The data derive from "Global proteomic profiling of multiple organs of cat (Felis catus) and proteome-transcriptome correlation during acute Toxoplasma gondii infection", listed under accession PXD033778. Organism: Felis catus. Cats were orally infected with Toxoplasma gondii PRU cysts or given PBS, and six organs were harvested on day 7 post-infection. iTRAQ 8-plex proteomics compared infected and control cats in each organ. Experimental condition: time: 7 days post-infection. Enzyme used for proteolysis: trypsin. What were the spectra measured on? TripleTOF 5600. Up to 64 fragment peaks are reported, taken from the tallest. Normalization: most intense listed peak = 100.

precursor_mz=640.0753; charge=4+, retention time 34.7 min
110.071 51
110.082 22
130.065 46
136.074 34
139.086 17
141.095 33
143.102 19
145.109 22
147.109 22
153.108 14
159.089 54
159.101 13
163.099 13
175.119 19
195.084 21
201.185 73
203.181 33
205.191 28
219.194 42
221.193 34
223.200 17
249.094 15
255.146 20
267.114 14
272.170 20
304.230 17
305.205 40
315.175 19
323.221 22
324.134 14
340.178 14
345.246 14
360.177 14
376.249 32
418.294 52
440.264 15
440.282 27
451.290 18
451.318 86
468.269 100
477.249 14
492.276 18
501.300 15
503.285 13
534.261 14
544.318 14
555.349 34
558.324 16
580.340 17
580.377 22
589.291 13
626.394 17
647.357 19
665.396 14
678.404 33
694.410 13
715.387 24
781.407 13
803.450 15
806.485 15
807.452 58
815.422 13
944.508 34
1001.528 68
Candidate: (+304.21)-YPIEHGVVTNWDDM(+15.99)EK(+304.21)
Assignment confidence: strong, 90%
Mods: an iTRAQ 8-plex tag on the N-terminus, oxidation on M14 and an iTRAQ 8-plex tag on K16 | Theoretical neutral mass: 2556.2780 Da | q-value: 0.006 | Protein's organism: Felis catus | Neutral mass: 2556.272 Da | Order taken from the database: P2-I3, V7-E15
Peak assignments: 110.071 [imm(H)]; 136.074 [imm(Y)]; 159.089 [imm(W)]; 440.282 [a1]; 451.318 [y1]; 468.269 [b1]; 492.276 [b6-H2O²⁺]; 534.261 [internal-PIEHG]; 678.404 [b3]; 807.452 [b4]; 944.508 [b5]; 1001.528 [b6]